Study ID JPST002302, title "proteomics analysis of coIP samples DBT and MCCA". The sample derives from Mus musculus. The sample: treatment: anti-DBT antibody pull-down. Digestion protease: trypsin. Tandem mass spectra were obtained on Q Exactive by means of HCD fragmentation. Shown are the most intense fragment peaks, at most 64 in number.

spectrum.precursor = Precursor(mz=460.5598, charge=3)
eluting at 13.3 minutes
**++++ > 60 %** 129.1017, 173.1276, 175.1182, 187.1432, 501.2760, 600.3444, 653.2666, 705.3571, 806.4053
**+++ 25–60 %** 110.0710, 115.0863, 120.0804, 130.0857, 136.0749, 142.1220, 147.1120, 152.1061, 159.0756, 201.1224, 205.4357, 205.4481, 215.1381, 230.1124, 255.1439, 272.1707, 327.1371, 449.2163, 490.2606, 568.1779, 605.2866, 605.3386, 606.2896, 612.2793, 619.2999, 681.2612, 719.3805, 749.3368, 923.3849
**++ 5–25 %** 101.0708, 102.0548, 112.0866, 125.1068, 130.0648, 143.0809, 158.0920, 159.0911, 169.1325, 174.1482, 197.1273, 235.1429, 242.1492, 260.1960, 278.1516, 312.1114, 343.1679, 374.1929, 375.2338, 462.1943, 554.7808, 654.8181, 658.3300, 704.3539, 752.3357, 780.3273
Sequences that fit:
1) AAEC[Carbamidomethyl]NIVVTQPR with a sodium ion in place of a proton (+21.982 Da) (unlocalised) (fairly confident, 90%)
Protein match: ATP-dependent RNA helicase A (Dhx9, O70133); Protein's organism: Mus musculus
Annotated peaks: 101.0708 is imm. Q, 112.0866 is imm. R-NH3, 115.0863 is a2, 143.0809 is b2, 158.0920 is y1-NH3, 175.1182 is y1, 255.1439 is y2-NH3, 272.1707 is y2, 501.2760 is y4, 568.1779 is b5, 600.3444 is y5, 619.2999 is y10 2+, 653.2666 is a6, 654.8181 is y11 2+, 681.2612 is b6, 752.3357 is a7, 780.3273 is b7